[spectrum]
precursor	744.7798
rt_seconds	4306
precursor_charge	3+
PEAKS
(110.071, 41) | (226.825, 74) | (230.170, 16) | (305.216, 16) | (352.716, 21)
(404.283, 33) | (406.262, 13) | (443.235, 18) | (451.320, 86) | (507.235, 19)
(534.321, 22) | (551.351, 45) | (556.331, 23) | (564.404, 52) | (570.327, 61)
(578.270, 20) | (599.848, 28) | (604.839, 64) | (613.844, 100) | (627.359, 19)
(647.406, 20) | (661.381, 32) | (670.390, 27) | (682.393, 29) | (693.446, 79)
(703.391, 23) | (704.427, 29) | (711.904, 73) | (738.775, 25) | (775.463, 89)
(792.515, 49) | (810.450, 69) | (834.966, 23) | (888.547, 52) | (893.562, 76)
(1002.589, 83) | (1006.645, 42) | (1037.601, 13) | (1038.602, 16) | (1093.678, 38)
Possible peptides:
#1 [TMTpro]-TQLGAINHSLTVELK[TMTpro]	99%
Chemical formula: C87[13C]14H172N22[15N]4O29
Intensity explained: 72%
Cleavages seen: 14 of 14
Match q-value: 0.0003
From protein: histidine kinase (Bd3126, Q6MIM8)
Residues: 42-56
Species: Bdellovibrio bacteriovorus
Marked peaks: b9^2 613.844 | b5 775.463 | y1 451.320 | b7 1002.589 | y3 693.446 | y5 893.562 | b11-H2O^2 711.904 | b9-H2O^2 604.839 | b8^2 570.327 | y2 564.404 | b6 888.547 | y4 792.515 | y6 1006.645 | imm(H) 110.071 | y7 1093.678 | b10-H2O^2 661.381 | b4 704.427 | b10^2 670.390 | precursor-H2O^3 738.775 | b13^2 834.966 | b2 534.321 | b3 647.406 | intact tag 305.216 | b1 406.262

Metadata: Species of origin: Bdellovibrio bacteriovorus HD100. Sample details: strain: HD100 and K-12 MG1655; material: cell pellet; genotype: wild type; medium: Ca/HEPES buffer. Proteolysis: trypsin. MS used: Orbitrap Fusion Lumos.